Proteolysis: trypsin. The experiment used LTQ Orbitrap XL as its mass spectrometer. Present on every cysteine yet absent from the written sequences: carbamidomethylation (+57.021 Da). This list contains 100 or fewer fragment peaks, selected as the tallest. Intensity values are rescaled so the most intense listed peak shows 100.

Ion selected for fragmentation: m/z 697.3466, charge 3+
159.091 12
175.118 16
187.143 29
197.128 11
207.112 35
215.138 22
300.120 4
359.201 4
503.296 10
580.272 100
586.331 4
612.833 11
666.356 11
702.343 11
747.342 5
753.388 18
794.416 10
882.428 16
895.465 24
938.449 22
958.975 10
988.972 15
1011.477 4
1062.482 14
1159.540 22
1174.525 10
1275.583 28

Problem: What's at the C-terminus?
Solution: Residue: arginine (R).

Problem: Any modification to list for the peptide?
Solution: Modifications to report: none.

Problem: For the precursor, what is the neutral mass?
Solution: Mass (neutral) 2089.018 Da, computed as (m/z − 1.00728) × 3.

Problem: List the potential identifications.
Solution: LTEETLKTYEESYNLTR - 0.99

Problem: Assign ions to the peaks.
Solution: {"187.143": "a(2)", "1275.583": "y(10)", "938.449": "y(15)++", "215.138": "b(2)", "753.388": "y(6)", "175.118": "y(1)", "882.428": "y(7)", "988.972": "y(16)++", "702.343": "y(11)++", "197.128": "b(2)-H2O", "666.356": "y(5)", "1174.525": "y(9)", "503.296": "y(4)", "1011.477": "y(8)"}

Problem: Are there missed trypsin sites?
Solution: 1 altogether: after K7.

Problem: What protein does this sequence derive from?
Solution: Probable efflux pump outer membrane protein TtgC (ttgC, Q88N32), residues 193 to 209.

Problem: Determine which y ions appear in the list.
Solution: y1, y4, y5, y6, y7, y8, y9, y10, y11, y15 and y16.